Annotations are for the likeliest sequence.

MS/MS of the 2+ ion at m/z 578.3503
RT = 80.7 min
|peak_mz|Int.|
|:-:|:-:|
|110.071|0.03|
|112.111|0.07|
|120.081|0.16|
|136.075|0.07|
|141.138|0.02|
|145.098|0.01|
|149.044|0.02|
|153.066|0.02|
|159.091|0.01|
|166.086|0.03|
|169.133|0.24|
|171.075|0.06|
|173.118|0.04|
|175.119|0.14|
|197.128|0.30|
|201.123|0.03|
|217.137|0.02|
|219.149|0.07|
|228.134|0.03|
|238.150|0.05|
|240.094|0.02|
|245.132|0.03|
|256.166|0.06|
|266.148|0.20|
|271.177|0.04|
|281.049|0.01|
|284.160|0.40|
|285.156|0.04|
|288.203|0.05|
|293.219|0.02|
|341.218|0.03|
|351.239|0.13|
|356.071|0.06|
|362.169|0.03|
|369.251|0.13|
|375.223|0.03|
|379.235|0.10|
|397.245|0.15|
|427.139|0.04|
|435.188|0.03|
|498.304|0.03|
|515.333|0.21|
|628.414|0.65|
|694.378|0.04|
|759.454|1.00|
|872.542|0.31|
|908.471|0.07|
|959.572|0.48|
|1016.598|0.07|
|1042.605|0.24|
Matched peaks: 112.111 = a1 | 169.133 = a2 | 175.119 = y1 | 197.128 = b2 | 201.123 = int SL | 217.137 = int LM-CO | 228.134 = int LN | 245.132 = int LM | 256.166 = a3 | 266.148 = b3-H2O | 271.177 = y2-NH3 | 284.160 = b3 | 288.203 = y2 | 341.218 = int LNI | 369.251 = a4 | 379.235 = b4-H2O | 397.245 = b4 | 498.304 = y4-NH3 | 515.333 = y4 | 628.414 = y5 | 759.454 = y6 | 872.542 = y7 | 959.572 = y8 | 1016.598 = y9
Peptide candidates:
* (+26.02)-LGSLMLNILR (prob. 0.85)
Precursor mass error: +1.3 ppm
Explained intensity: 78%
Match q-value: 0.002
Observed mass: 1154.686 Da
Residues the ladder does not order: N7-I8

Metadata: Proteins were digested with trypsin.